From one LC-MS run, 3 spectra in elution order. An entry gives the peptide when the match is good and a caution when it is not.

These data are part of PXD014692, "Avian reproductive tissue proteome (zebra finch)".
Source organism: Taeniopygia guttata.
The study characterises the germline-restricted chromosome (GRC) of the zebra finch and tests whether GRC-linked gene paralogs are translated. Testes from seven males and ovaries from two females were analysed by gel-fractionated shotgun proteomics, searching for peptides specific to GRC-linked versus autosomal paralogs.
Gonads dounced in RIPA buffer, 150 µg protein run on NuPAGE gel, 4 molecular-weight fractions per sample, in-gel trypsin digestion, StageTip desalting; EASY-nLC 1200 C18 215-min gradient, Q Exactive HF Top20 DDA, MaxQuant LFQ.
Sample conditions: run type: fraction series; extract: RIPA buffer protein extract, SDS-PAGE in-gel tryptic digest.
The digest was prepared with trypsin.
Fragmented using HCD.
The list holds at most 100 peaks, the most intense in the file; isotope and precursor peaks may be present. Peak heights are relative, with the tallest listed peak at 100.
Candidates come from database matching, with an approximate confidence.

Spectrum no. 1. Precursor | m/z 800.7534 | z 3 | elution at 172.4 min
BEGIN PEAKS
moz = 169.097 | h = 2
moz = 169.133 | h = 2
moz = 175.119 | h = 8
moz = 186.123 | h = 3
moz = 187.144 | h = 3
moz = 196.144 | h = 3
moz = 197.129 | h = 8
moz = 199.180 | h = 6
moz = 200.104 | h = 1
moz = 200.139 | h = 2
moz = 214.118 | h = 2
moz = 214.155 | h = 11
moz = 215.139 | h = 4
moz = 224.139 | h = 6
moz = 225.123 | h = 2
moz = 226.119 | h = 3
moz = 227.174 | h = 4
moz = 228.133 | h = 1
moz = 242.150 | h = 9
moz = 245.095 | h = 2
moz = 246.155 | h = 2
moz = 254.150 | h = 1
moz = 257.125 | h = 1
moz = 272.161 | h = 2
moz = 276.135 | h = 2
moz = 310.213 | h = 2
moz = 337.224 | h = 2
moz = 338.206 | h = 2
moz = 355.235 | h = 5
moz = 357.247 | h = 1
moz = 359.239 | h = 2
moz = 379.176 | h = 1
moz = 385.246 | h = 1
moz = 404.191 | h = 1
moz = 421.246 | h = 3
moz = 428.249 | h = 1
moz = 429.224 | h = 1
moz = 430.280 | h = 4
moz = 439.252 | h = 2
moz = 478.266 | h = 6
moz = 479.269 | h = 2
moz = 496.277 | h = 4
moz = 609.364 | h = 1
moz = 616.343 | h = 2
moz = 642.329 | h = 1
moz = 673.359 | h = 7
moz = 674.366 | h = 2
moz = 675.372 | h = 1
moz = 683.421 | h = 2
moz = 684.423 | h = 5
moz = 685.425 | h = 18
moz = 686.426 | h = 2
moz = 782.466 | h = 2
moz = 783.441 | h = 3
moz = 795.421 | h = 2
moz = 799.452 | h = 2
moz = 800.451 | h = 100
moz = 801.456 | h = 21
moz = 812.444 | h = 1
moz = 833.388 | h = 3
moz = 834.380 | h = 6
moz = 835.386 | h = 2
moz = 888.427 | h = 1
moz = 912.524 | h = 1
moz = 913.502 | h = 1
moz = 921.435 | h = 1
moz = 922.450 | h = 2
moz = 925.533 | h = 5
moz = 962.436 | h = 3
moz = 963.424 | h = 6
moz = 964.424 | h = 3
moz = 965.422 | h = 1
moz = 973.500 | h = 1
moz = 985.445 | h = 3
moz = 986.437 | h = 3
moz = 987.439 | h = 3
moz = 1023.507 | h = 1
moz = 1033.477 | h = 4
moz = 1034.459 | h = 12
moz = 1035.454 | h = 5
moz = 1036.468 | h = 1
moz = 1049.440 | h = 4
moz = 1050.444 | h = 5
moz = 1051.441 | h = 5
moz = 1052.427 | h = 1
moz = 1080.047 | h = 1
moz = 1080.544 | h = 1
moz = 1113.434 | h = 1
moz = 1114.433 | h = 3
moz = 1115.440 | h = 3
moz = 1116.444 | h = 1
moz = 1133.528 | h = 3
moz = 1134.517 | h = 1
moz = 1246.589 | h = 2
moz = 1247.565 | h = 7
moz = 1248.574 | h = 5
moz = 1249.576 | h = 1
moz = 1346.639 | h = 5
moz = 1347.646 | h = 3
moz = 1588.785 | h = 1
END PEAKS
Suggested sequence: QLITGLWGK(cm)VNVAEC(cam)GGEALAR
Estimated confidence: likely
Observed mass: 2399.238 Da
Annotation:
175.12  y1
214.16  a2
224.14  b2-H2O
225.12  b2-NH3
242.15  b2
246.16  y2
254.15  internal ITG-H2O
272.16  internal ITG
337.22  b3-H2O
338.21  b3-NH3
355.24  b3
359.24  y3
385.25  internal LITG
430.28  y4
439.25  b4-NH3
496.28  b5-NH3
609.36  b6-NH3
616.34  y6
673.36  y7
674.37  y7 iso1
675.37  y7 iso2
833.39  y8
962.44  y9
1023.51  y19++
1033.48  y10
1080.05  y20++
1080.54  y20++ iso1
1246.59  y12
1588.79  y15

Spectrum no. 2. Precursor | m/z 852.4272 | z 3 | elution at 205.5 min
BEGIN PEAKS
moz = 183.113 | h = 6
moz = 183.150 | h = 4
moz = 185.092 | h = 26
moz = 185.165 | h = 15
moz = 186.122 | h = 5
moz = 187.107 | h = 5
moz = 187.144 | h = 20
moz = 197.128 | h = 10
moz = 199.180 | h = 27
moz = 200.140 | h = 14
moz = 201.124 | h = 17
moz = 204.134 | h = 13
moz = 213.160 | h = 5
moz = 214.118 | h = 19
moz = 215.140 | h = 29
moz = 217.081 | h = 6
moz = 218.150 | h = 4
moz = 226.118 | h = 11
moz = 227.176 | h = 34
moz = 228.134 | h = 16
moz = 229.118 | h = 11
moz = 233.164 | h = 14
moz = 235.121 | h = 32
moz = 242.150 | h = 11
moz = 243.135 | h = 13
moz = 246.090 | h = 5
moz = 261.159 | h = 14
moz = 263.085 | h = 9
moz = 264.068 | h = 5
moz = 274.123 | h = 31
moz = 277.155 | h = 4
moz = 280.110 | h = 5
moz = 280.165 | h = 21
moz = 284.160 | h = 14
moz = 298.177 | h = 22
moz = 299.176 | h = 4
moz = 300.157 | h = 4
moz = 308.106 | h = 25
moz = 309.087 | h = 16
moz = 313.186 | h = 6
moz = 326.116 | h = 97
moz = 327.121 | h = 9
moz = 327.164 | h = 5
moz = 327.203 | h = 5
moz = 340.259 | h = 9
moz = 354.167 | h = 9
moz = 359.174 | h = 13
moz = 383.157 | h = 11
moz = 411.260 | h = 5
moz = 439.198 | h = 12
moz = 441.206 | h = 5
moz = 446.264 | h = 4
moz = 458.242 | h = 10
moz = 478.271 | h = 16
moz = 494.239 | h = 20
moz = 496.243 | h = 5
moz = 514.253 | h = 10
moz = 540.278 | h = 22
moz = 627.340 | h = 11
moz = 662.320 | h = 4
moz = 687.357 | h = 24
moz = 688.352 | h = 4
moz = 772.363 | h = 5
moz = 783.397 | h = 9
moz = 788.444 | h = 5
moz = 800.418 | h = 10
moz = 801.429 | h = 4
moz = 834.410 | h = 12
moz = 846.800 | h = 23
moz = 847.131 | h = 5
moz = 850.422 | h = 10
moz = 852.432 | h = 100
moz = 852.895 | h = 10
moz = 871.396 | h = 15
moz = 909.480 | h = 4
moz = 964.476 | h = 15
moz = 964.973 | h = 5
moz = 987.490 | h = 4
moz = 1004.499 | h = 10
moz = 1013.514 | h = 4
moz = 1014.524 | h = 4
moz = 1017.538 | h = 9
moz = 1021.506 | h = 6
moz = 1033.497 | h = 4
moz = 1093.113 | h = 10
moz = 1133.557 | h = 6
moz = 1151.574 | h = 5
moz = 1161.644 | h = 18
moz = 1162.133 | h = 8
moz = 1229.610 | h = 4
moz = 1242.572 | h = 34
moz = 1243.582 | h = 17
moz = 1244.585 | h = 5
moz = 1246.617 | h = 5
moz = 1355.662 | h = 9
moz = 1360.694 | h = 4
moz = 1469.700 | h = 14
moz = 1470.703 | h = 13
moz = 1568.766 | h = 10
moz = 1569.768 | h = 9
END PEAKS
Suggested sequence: IFVQGVVWDIN(deam)SYDQWGVELGK with an M+2 precursor
Estimated confidence: unlikely
Competing matches: IFVQ(deam)GVVWDINSYDQWGVELGK with an M+2 precursor [unlikely]
Observed mass: 2554.260 Da (M+2 peak)
Annotation, taking the likeliest candidate:
186.12  y2-H2O
187.11  y2-NH3
204.13  y2
233.16  a2
261.16  b2
446.26  y4
1013.51  y9-H2O
1014.52  y9-H2O iso1
1033.50  y18++

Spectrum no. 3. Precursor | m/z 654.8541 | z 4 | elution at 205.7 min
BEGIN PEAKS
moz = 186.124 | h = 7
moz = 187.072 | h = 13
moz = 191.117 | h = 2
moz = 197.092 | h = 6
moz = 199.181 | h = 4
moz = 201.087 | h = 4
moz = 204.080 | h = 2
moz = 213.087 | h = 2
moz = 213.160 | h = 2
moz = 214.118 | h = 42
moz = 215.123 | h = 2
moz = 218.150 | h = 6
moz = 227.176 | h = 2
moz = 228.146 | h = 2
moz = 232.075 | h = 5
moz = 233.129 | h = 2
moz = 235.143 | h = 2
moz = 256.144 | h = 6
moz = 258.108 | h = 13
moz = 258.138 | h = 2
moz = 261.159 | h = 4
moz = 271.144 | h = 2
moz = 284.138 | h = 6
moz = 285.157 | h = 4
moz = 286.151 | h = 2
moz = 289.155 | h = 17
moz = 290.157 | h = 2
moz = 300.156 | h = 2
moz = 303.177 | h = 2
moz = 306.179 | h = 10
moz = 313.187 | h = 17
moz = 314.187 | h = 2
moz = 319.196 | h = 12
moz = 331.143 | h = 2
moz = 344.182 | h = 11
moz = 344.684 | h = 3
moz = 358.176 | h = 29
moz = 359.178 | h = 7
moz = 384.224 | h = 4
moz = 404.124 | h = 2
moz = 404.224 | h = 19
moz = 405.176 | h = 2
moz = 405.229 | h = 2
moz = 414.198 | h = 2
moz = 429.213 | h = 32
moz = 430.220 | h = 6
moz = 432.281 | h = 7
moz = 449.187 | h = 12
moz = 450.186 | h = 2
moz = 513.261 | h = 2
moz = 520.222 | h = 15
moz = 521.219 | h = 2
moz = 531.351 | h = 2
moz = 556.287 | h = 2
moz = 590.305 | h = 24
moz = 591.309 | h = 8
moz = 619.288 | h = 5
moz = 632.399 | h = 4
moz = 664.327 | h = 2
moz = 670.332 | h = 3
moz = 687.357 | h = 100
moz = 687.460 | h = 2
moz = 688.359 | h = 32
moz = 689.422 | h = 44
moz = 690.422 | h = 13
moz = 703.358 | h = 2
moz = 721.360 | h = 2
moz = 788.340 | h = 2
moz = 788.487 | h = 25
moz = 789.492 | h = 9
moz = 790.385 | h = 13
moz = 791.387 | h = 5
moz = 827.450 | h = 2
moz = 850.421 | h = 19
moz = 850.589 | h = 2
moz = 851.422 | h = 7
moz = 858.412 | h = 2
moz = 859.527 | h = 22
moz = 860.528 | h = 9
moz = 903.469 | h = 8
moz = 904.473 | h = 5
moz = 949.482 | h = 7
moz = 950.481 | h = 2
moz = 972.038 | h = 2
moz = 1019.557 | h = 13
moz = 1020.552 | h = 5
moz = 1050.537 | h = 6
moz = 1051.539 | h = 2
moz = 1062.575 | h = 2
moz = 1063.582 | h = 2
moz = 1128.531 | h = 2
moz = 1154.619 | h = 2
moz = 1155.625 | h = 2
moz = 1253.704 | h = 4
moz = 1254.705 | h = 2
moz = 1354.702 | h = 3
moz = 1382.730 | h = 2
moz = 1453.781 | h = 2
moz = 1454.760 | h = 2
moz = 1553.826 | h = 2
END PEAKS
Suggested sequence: VNVAEC(cam)GGEALARLLIVYPWTQR with an M+1 precursor
Estimated confidence: confident
Cleavages seen: 13 of 22; Observed mass: 2615.387 Da (M+1 peak)
Annotation:
186.12  a2
197.09  b2-NH3
214.12  b2
215.12  b2 iso1
258.11  internal GEA
285.16  internal NVA
286.15  y2-NH3
300.16  internal VAE
303.18  y2
313.19  b3
314.19  b3 iso1
344.18  y5++
344.68  y5++ iso1
384.22  b4
404.12  internal EC(cam)GG
404.22  y3
405.23  y3 iso1
414.20  internal NVAE
513.26  b5
590.31  y4
591.31  y4 iso1
664.33  b13++
670.33  y5-NH3
687.36  y5
688.36  y5 iso1
850.42  y6
851.42  y6 iso1
949.48  y7
950.48  y7 iso1
972.04  y17++
1062.58  y8
1063.58  y8 iso1
1553.83  b15